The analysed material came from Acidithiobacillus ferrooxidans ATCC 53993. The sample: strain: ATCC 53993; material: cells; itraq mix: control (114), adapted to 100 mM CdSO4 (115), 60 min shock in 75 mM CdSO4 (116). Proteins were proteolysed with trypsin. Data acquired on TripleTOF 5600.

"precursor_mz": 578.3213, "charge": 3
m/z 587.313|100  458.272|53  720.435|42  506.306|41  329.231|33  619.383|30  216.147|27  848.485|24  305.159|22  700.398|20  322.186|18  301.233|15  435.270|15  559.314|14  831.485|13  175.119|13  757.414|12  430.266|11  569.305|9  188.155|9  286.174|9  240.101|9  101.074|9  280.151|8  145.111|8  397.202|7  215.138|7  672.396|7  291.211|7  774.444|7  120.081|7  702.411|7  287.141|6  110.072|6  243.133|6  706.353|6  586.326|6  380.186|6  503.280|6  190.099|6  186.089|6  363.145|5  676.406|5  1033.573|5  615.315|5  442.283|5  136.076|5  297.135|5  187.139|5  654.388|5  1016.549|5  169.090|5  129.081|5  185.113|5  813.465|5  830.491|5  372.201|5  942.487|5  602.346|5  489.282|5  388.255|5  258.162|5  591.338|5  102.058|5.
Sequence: (+144.10)-AIEELGQQTLAIFR, probability 0.99
Modifications: an iTRAQ 4-plex tag on the N-terminus
Molecular formula: C75[13C]3H129N20[15N]O23
Theoretical neutral mass: 1731.9641 Da
Precursor error: -12.7 ppm
Intensity explained: 69%
Cleavages seen: 13 of 13
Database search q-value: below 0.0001
From protein: Aspartate-semialdehyde dehydrogenase (asd, A0A2W1K020)
Location: 169-182
Taxon: Acidithiobacillus ferrooxidans
Explained peaks:
* 175.119 = y1
* 322.186 = y2
* 435.270 = y3
* 506.306 = y4
* 619.383 = y5
* 720.435 = y6
* 848.485 = y7
* 1033.573 = y9
* 216.147 = b1
* 329.231 = b2
* 458.272 = b3
* 587.313 = b4
* 700.398 = b5
* 757.414 = b6
* 305.159 = y2-NH3
* 489.282 = y4-NH3
* 830.491 = y7-H2O
* 1016.549 = y9-NH3
* 569.305 = b4-H2O
* 301.233 = a2
* 559.314 = a4
* 215.138 = int. TL
* 243.133 = int. IE
* 286.174 = int. TLA
* 120.081 = imm F